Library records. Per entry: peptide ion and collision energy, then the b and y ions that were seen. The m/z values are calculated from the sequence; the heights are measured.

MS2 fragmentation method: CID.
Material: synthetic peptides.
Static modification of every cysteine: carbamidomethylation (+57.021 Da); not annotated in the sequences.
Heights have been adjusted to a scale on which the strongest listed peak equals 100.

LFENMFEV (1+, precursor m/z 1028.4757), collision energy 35
504.245   10 b4
635.286   44 b5
639.281   5 y5
768.323   12 y6
782.354   82 b6
911.397   100 b7
915.392   6 y7

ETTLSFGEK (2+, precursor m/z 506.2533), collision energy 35
231.098   2 b2
276.155   2 y2
333.177   17 y3
391.208   13 y7^2+
480.245   33 y4
567.277   100 y5
680.361   10 y6
781.409   10 y7

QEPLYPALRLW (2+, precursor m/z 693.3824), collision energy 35
258.108   7 b2
318.181   2 y2
459.763   2 y7^2+
468.245   1 b4
474.282   5 y3
564.832   46 y9^2+
587.366   3 y4
591.338   5 b10^2+
631.309   16 b5
658.404   2 y5
755.456   100 y6
912.483   2 b8
918.520   12 y7
1068.584   1 b9
1128.656   28 y9